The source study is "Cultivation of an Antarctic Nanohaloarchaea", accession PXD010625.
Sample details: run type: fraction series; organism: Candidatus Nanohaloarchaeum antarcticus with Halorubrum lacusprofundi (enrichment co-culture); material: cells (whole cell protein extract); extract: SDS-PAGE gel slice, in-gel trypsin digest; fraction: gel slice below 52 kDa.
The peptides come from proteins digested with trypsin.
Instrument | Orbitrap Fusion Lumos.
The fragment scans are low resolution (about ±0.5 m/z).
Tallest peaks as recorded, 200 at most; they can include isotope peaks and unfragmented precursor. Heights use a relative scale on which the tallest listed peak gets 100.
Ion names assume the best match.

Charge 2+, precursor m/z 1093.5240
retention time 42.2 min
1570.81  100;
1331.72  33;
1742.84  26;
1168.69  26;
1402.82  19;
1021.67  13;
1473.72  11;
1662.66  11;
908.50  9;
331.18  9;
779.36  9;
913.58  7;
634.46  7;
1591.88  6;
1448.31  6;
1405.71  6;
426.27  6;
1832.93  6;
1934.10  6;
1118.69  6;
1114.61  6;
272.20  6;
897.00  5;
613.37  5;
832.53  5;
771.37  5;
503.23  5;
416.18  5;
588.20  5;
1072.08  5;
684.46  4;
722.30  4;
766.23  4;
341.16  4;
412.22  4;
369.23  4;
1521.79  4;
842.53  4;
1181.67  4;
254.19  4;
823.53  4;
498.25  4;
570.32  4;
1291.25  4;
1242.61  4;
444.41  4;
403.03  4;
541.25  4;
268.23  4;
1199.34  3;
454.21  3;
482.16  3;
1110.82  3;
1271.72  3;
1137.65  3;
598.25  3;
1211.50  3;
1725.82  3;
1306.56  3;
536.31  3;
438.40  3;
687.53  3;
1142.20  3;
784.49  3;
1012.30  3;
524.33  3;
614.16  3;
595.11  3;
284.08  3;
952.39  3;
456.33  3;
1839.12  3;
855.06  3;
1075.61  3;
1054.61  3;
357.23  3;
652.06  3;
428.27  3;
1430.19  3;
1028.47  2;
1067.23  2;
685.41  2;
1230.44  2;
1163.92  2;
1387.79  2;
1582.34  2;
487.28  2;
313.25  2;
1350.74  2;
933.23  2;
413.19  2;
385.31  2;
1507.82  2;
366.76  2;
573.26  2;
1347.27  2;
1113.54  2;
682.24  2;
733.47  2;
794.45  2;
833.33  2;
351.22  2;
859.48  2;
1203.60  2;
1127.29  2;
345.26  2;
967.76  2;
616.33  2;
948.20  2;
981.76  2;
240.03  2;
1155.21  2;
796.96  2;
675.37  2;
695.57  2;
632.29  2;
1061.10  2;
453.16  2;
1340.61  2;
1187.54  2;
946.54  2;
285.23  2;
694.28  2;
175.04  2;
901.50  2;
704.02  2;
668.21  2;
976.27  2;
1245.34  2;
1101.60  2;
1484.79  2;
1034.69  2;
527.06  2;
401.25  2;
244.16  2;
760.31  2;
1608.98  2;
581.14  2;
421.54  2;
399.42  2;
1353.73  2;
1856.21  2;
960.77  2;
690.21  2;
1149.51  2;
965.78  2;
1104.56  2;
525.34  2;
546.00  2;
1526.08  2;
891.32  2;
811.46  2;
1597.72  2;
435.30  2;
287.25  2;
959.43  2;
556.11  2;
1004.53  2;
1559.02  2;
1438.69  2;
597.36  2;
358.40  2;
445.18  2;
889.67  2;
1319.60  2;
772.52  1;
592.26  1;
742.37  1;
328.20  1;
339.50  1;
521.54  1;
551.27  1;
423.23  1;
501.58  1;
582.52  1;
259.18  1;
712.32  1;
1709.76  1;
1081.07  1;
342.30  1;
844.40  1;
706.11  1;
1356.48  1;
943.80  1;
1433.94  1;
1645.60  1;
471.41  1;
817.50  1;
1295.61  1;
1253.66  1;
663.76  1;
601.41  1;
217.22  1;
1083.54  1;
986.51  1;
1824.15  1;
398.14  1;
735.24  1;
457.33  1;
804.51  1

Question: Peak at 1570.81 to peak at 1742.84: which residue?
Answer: Taking the difference yields 172.03, in agreement with aspartate (D) with carbamidomethylation, residue mass 172.05.

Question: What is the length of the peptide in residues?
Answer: Peptide length = 20 residues.

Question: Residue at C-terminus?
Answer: Arginine, symbol R.

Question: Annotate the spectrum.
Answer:
| m/z | ion |
|---|---|
| 536.31 | y4 |
| 779.36 | y7 |
| 908.50 | y8 |
| 1168.69 | y10 |
| 1331.72 | y11 |
| 1402.82 | y12 |
| 1473.72 | y13 |
| 1570.81 | y14 |
| 1742.84 | y15 |
| 331.18 | b4 |
| 616.33 | b6 |
| 784.49 | b8 |
| 1521.79 | b15 |
| 1725.82 | y15-NH3 |
| 313.25 | b4-H2O |
| 426.27 | b5-H2O |
| 598.25 | b6-H2O |
| 416.18 | a5 |
| 1021.67 | y9 or y18²⁺ |

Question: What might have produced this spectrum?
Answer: SGADID[Carbamidomethyl]PAAYFIEGGELFTR
Est. probability: 90%

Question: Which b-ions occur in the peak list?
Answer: b4, b6, b8 and b15.

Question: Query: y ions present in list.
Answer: y4, y7, y8, y10, y11, y12, y13, y14 and y15.

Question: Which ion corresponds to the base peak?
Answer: m/z 1570.81 corresponds to y14, i.e. the last 14 residues (PAAYFIEGGELFTR), charge 1+.

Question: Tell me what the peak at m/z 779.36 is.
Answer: The peak at m/z 779.36 is y7: the last 7 residues (GGELFTR), charge 1+.